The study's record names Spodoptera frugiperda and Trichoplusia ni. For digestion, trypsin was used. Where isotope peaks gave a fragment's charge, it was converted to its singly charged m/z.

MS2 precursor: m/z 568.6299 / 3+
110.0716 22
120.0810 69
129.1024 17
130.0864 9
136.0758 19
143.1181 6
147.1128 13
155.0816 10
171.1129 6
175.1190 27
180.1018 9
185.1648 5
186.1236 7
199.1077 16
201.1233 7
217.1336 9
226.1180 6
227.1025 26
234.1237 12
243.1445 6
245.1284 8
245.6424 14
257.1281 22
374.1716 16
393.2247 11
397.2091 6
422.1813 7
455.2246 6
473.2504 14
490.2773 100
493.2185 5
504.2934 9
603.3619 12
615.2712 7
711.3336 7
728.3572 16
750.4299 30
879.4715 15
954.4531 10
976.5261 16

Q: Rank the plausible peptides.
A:
* NKQEDLPEFIPFAR - secure, 99%

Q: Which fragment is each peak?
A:
175.12 y1
393.22 y3
490.28 y4
245.64 y4²⁺
603.36 y5
750.43 y6
879.47 y7
976.53 y8
243.14 b2
615.27 b5
728.36 b6
954.45 b8
473.25 y4-NH3
226.12 b2-NH3
711.33 b6-NH3
199.11 int. PE-CO
217.13 int. PF-CO
227.10 int. PE
245.13 int. PF
374.17 int. PEF
120.08 imm. F